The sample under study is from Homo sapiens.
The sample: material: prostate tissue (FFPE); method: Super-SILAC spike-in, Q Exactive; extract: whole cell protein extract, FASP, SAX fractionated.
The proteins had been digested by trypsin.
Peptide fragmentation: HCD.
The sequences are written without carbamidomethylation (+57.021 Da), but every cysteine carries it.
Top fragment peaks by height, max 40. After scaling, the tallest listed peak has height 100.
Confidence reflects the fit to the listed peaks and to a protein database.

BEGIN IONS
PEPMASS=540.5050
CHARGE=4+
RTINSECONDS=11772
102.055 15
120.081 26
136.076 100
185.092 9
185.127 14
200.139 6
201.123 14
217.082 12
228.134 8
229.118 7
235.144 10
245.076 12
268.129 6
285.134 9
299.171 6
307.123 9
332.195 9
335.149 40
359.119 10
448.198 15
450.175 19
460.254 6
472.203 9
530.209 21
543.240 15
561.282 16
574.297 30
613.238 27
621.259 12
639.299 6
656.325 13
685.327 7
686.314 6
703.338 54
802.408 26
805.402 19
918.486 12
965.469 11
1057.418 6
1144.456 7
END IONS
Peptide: FHYLPFLPSTEDVYDCR
Estimated probability: 0.99
Mass error: +3.7 ppm
From protein: HLA class II histocompatibility antigen, DR alpha chain (HLA-DRA, P01903)
Protein positions: 173-189
Protein's organism: Homo sapiens
Neutral mass: 2157.991 Da
Residues whose order the peaks leave open: F1-H2, P5-F6, T10-V13, C16-R17
Fragment annotation: 335.149 [y2], 450.175 [y3], 613.238 [y4], 307.123 [y4^2+], 1057.418 [y8], 1144.456 [y9], 621.259 [y10^2+], 285.134 [b2], 448.198 [b3], 561.282 [b4], 805.402 [b6], 918.486 [b7], 185.092 [internal-PS], 217.082 [internal-ED-28], 245.076 [internal-ED], 530.209 [internal-PSTED], 102.055 [Imm-E], 120.081 [Imm-F], 136.076 [Imm-Y]